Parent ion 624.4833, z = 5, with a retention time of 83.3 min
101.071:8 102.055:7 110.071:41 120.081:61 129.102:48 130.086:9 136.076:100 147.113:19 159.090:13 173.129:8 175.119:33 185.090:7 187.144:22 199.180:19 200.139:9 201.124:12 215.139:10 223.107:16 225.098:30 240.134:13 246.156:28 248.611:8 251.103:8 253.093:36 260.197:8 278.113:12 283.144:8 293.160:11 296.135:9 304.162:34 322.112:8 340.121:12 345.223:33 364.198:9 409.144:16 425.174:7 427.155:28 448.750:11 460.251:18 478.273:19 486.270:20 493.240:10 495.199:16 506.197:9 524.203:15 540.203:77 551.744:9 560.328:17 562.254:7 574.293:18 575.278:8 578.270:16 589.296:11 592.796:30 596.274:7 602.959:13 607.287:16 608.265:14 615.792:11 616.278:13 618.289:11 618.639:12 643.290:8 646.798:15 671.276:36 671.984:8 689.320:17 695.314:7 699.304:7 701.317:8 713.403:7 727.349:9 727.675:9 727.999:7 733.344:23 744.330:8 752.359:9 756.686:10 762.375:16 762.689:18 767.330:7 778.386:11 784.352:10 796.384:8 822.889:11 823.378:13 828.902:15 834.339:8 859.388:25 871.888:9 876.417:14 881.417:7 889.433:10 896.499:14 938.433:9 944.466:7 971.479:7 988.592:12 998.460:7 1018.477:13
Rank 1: DHSSPFYSPSHN[Deamidated]GLLADHHESLDNDVAR (confidence 80%)
Neutral mass: 3117.380 Da
Ions assigned: y1 (175.12), y2 (246.16), y3 (345.22), y4 (460.25), y5 (574.29), y6 (689.32), y8 (889.43), y9 (1018.48), y10²⁺ (578.27), y11²⁺ (646.80), y16²⁺ (881.42), y18³⁺ (671.98), y20³⁺ (733.34), b2 (253.09), b3 (340.12), b4 (427.16), b5 (524.20), b6 (671.28), b7 (834.34), y12-H2O²⁺ (695.31), y18-H2O²⁺ (998.46), b3-H2O (322.11), b4-H2O (409.14), b5-H2O (506.20), a2 (225.10), int. SL-CO (173.13), int. SP (185.09), int. SL (201.12), int. YS-CO (223.11), int. YS (251.10), immonium E (102.06), immonium H (110.07), immonium F (120.08), immonium Y (136.08)

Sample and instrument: This sample is of Mus musculus origin. Recorded for this sample: genotype: wild type; material: lung; extract: integral membrane fraction (carbonate-extracted); time: adult. Digested with trypsin.